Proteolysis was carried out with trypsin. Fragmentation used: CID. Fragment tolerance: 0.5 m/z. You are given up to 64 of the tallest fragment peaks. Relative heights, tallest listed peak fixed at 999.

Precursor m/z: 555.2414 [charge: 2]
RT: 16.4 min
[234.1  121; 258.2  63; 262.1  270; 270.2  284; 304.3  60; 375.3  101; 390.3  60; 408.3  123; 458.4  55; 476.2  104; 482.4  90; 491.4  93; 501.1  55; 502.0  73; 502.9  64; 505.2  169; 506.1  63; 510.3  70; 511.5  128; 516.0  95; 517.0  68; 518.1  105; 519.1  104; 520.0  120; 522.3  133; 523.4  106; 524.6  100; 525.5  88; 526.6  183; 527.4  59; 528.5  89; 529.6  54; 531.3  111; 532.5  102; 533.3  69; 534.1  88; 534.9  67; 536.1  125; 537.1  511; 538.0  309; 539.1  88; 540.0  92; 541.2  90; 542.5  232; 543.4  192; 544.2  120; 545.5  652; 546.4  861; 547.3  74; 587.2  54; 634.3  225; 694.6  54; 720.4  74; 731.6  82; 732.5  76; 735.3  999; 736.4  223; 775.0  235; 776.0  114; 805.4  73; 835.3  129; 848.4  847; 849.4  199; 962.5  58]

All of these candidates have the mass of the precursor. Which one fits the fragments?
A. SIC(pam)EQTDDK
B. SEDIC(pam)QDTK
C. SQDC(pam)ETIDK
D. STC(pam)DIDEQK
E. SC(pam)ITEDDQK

SC(pam)ITEDDQK, listed as E.

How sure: 90%
Labelled peaks: 234.1 (a2); 258.2 (y2-NH3); 262.1 (b2); 375.3 (b3); 390.3 (y3); 476.2 (b4); 505.2 (y4); 506.1 (y4 M+1); 546.4 (precursor-H2O^2); 634.3 (y5); 720.4 (b6); 735.3 (y6); 736.4 (y6 M+1); 835.3 (b7); 848.4 (y7); 849.4 (y7 M+1)